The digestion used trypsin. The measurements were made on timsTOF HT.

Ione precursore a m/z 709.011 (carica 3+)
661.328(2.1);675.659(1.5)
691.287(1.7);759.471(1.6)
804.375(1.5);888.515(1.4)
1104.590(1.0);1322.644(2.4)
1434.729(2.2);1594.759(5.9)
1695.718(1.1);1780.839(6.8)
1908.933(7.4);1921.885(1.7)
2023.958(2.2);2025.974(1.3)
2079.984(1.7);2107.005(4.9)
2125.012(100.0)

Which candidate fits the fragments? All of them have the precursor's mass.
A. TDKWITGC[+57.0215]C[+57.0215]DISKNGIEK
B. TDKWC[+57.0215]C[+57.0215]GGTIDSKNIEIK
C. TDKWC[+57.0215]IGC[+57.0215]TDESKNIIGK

Answer: C
b and y ions matched to peaks: 5 for A, 6 for B and 13 for C.

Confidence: high
Assignments: y7 at 759.47, y8 at 888.52, y10 at 1104.59, y12^2 at 661.33, y13 at 1434.73, y14 at 1594.76, y15 at 1780.84, y16 at 1908.93, y17 at 2023.96, b5 at 691.29, b6 at 804.38, b14 at 1695.72, b16 at 1921.89, parent at 2125.01